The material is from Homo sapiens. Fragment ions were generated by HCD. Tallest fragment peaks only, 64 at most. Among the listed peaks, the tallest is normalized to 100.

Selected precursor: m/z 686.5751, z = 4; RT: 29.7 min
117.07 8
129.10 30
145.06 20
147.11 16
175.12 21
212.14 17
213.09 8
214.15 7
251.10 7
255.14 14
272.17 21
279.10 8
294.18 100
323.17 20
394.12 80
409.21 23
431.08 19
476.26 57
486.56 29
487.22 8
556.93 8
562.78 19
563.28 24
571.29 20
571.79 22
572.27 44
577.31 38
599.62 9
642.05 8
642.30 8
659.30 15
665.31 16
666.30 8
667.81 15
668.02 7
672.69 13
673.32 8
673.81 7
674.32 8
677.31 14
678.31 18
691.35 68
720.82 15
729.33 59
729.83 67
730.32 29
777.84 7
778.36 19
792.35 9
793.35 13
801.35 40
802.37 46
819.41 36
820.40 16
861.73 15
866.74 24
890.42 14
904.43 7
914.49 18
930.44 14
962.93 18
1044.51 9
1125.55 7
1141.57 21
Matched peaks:
| m/z | ion |
|---|---|
| 175.12 | y1 +R |
| 272.17 | y2 +P |
| 476.26 | y4 +GF |
| 577.31 | y5 +T |
| 691.35 | y6 +N |
| 819.41 | y7 +Q |
| 1141.57 | y10 +PPQ |
| 571.29 | y10(2+) |
| 866.74 | y23(3+) |
| 145.06 | b2 +GS |
| 801.35 | b15(2+) |
| 255.14 | y2-NH3 |
| 674.32 | y6-NH3 |
| 930.44 | y8-NH3 |
| 562.78 | y10-NH3(2+) |
| 792.35 | b15-H2O(2+) |
| 117.07 | a2 |
| 323.17 | QPP internal |
| 563.28 | y10-NH3(2+) 13C |
| 571.79 | y10(2+) 13C |
Peptide matches: {"GSPDQSHQVTGNHQQPPQQNTGFPR at M+1": "fairly high"}
Modified residues: none | Explained intensity: 36% | Bonds covered: 8 of 24 | Protein match: Caprin-1 (CAPRIN1, Q14444) | Protein positions: 575-599 | Organism: Homo sapiens | Order taken from the database: G1-S2, P3-Q15, P16-Q18, G22-F23